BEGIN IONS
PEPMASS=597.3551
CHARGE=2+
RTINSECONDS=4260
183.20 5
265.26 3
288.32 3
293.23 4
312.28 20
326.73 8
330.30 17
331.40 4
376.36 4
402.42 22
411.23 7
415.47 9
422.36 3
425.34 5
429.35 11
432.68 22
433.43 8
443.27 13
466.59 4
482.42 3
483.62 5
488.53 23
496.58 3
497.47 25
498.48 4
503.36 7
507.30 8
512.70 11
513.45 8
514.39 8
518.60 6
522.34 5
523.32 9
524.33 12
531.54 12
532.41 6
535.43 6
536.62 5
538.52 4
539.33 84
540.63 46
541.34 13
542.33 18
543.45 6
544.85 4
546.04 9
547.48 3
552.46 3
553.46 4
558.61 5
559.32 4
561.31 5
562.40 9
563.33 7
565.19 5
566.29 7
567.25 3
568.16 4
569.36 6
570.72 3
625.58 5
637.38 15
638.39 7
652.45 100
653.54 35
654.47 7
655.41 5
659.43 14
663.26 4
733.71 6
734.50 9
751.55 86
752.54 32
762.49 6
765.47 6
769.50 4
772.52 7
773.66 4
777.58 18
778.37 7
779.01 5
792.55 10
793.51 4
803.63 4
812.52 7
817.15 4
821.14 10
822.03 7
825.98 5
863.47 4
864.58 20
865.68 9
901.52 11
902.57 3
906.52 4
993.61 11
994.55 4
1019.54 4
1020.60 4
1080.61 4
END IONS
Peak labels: 183.20 [b2-H2O], 288.32 [y2], 312.28 [b3-H2O], 330.30 [b3], 402.42 [y3], 425.34 [b4-H2O], 443.27 [b4], 497.47 [y8++], 514.39 [a5], 522.34 [y4-NH3], 524.33 [b5-H2O], 539.33 [y4], 540.63 [y9++], 542.33 [b5], 543.45 [b5 isotope], 637.38 [b6-H2O], 638.39 [b6-H2O isotope], 652.45 [y5], 653.54 [y5 isotope], 734.50 [y6-NH3], 751.55 [y6], 752.54 [y6 isotope], 792.55 [b7], 793.51 [b7 isotope], 864.58 [y7], 865.68 [y7 isotope], 906.52 [b8], 993.61 [y8], 994.55 [y8 isotope], 1019.54 [b9], 1080.61 [y9]
Best candidate: LSEIVLHNLR
Chance of being right: 0.99
Mods: none
Bond coverage: 9 of 9
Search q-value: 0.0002
Source protein: Fat-body protein 1 (Fbp1, Q04691)
Neutral mass: 1192.696 Da
Order not fixed by the main ion series: none

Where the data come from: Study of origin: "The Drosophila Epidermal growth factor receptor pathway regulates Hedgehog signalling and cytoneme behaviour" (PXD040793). Species sampled: Drosophila melanogaster. Proteins were proteolysed with trypsin. Data were collected with CID fragmentation on LTQ Orbitrap Velos. The fragment scans are low resolution (about ±0.5 m/z).